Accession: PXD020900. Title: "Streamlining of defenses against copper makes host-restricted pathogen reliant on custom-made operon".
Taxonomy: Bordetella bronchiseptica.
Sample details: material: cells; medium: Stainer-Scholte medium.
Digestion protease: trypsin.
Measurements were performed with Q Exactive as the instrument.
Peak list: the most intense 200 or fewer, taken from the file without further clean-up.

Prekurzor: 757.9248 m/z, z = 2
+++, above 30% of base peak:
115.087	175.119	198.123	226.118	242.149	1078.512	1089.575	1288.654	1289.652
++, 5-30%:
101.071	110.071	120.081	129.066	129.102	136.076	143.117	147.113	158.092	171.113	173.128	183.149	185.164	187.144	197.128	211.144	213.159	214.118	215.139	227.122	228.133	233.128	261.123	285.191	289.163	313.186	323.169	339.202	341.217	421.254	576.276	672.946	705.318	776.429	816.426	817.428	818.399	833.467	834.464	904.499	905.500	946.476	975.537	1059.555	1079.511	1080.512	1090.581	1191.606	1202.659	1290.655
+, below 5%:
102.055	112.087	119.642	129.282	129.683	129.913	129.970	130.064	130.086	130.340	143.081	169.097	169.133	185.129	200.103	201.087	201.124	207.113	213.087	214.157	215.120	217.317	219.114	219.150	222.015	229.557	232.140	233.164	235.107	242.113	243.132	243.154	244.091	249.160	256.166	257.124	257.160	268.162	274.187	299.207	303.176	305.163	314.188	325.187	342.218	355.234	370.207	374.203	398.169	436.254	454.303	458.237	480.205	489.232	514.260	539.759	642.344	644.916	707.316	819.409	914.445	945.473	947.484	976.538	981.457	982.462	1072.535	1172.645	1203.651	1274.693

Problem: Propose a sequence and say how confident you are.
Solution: VAAAINAAGGQAVFVR
Probability: 99%

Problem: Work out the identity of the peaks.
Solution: 101.071 immonium Q, 112.087 immonium R-NH3, 120.081 immonium F, 143.117 a2, 158.092 y1-NH3, 171.113 b2, 175.119 y1, 200.103 internal AAG, 214.118 internal AAA, 214.157 a3, 215.120 internal AAA 13C, 242.149 b3, 243.154 b3 13C, 256.166 internal AAI, 257.124 internal NAA, 257.160 y2-NH3, 274.187 y2, 285.191 a4, 313.186 b4, 314.188 b4 13C, 370.207 internal AAIN, 421.254 y3, 816.426 y8-NH3, 833.467 y8, 834.464 y8 13C, 904.499 y9, 905.500 y9 13C, 975.537 y10, 976.538 y10 13C, 1089.575 y11, 1090.581 y11 13C, 1202.659 y12

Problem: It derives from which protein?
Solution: KR domain protein (L490_4798, A0ABR4RGQ9), residues 45 to 60.

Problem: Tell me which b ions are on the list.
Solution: b2, b3 and b4.